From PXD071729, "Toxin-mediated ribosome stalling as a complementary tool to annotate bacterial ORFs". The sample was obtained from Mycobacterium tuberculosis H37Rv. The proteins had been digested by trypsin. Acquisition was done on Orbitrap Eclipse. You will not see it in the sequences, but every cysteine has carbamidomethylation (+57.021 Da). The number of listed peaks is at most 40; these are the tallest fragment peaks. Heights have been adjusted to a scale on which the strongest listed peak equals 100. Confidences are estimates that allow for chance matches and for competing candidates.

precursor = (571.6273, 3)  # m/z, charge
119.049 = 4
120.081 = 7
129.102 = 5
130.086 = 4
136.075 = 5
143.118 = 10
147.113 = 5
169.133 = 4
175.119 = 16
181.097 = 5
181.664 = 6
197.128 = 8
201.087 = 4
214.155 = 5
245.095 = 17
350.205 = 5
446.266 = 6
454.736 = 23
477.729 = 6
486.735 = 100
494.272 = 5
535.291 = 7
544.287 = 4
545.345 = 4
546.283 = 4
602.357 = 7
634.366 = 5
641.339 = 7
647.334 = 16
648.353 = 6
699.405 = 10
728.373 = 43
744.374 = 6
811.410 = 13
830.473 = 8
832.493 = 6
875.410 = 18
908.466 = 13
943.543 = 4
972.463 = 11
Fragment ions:
175.119	y_1
546.283	y_4
647.334	y_5
535.291	b_6
634.366	b_7
Candidates, best first:
- AGVGHIVVDSMTEIER 90%
Matched intensity: 11%
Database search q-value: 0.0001